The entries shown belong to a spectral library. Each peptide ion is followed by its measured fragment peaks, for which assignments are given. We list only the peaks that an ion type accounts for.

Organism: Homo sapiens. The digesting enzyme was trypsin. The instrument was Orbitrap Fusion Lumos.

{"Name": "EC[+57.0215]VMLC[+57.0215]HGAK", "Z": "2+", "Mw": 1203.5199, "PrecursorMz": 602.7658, "mz": [110.071, 129.102, 130.086, 147.112, 272.069, 275.170, 290.080, 371.137, 412.230, 572.259, 593.764, 685.344, 816.383, 915.449], "intensity": [22, 45, 24, 43, 47, 17, 49, 48, 34, 47, 24, 52, 100, 47], "ion": ["imm. H", "y1-H2O", "y1-NH3", "y1", "b2-H2O", "y3", "b2", "b3-H2O", "y4", "y5", "parent-H2O²⁺", "y6", "y7", "y8"]}
Estimated confidence: 99%